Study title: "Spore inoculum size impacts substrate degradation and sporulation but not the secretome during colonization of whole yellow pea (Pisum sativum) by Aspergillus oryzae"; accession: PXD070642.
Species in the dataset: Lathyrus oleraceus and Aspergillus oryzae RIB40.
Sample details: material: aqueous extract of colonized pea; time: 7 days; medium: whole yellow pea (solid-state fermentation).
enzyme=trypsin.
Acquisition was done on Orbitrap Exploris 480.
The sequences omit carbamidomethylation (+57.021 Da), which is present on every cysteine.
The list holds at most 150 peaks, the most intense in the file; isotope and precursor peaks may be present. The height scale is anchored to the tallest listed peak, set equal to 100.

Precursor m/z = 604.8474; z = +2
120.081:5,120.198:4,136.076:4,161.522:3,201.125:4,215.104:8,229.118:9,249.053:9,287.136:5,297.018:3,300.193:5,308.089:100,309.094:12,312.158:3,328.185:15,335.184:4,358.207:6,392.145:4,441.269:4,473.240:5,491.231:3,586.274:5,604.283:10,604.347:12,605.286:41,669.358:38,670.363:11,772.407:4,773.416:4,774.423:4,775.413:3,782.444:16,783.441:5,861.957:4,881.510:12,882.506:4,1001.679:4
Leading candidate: VVEVAPAKDLPA (confidence 35%)
Neutral mass: 1207.680 Da
Explained peaks:
y3 +LPA: 300.19
y8: 782.44
y9 +V: 881.51
b3 +VVE: 328.19
y8 iso1: 783.44
y9 iso1: 882.51